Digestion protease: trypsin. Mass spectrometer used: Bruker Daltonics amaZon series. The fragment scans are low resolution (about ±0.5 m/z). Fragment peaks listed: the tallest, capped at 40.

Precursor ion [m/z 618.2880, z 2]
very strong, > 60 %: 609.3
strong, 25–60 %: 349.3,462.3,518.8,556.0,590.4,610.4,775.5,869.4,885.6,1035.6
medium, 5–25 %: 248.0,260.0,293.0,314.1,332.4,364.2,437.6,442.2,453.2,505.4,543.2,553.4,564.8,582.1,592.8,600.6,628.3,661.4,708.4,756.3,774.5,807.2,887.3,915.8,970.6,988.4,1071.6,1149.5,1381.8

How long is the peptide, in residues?
11 residues long.

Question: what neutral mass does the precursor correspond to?
1234.561 Da, which is the difference m/z − 1.00728 multiplied by 2.

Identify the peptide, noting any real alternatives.
EAMQDAQITTK - firm

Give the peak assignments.
349.3 y3 | 462.3 y4 | 590.4 y5 | 661.4 y6 | 1035.6 y9 | 518.8 y9^2 | 774.5 b7 | 988.4 b9 | 314.1 b3-H2O | 442.2 b4-H2O | 628.3 b6-H2O | 756.3 b7-H2O | 869.4 b8-H2O | 970.6 b9-H2O | 1071.6 b10-H2O | 609.3 precursor-H2O^2

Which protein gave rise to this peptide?
propanoyl-CoA C-acyltransferase (dnm_055560, A0A975BR19), residues 32 to 42.